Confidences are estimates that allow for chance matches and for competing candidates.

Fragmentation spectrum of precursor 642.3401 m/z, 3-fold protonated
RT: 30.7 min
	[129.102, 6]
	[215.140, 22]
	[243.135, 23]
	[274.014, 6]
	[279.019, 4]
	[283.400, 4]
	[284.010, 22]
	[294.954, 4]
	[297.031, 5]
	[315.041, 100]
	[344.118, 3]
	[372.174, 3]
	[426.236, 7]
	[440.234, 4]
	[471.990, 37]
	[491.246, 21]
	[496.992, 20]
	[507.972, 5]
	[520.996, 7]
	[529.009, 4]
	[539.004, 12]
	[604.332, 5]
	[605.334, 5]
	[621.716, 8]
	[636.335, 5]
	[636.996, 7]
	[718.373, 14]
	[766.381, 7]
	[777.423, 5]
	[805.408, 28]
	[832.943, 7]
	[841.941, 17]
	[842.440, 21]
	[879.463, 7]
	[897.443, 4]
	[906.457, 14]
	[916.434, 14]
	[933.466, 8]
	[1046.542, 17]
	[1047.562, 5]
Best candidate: LEEKEHLLQSNIGTGEK, 99%
Molecular formula: C82H137N23O30; Mass error: +4.3 ppm; Taxon: Homo sapiens
Assigned peaks: 129.102 -> y1-H2O; 215.140 -> a2; 243.135 -> b2; 372.174 -> b3; 440.234 -> b7^2; 491.246 -> y5; 604.332 -> y6; 636.335 -> precursor-H2O^3; 718.373 -> y7; 766.381 -> b6; 777.423 -> y14^2; 805.408 -> y8; 832.943 -> y15-H2O^2; 841.941 -> y15^2; 842.440 -> y15^2 13C; 879.463 -> b7; 897.443 -> y16-H2O^2; 906.457 -> y16^2; 916.434 -> y9-NH3; 933.466 -> y9; 1046.542 -> y10

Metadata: Sample organism: Homo sapiens. The digestion used trypsin. Note that fragmentation was by HCD.